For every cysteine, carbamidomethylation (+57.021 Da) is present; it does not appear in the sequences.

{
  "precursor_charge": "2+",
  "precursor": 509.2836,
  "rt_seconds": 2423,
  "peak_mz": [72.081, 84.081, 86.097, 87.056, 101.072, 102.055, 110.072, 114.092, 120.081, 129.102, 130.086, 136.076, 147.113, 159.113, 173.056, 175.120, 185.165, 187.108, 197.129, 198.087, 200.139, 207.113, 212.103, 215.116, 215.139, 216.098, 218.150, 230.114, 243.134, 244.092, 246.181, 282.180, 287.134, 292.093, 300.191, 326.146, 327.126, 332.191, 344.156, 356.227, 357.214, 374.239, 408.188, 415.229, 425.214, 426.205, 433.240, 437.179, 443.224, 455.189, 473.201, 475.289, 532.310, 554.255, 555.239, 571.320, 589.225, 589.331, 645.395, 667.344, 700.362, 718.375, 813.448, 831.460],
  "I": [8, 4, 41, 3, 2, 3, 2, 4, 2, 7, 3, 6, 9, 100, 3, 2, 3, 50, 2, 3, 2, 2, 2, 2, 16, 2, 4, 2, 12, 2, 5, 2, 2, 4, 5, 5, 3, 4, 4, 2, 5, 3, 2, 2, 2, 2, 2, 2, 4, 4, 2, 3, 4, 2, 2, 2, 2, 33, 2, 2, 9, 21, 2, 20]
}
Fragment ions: 147.113 y1 +K, 246.181 y2 +V, 374.239 y3 +Q, 475.289 y4 +T, 532.310 y5 +G, 589.331 y6 +G, 718.375 y7 +E, 831.460 y8 +L, 187.108 b2 +SV, 300.191 b3 +L, 129.102 y1-H2O, 130.086 y1-NH3, 356.227 y3-H2O, 357.214 y3-NH3, 571.320 y6-H2O, 700.362 y7-H2O, 813.448 y8-H2O, 282.180 b3-H2O, 159.113 a2, 198.087 internal-GGT-H2O, 212.103 internal-TQ-H2O, 215.139 internal-LE-CO, 216.098 internal-GGT, 230.114 internal-TQ, 243.134 internal-LE, 244.092 internal-EGG, 287.134 internal-GTQ, 344.156 internal-GGTQ, 72.081 imm V, 84.081 imm K-NH3, 86.097 imm L/I, 101.072 imm Q, 102.055 imm E
Best hit: SVLEGGTQVK
How sure: confident, 99%
Formula: C43H76N12O16
Calculated monoisotopic mass: 1016.5502 Da
Error: +2.4 ppm
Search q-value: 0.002
Measured neutral mass: 1016.553 Da

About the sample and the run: The study's record names Caenorhabditis elegans and Homo sapiens. Proteolysis: trypsin. The fragmentation method was HCD, and the measurements were made on Q Exactive HF.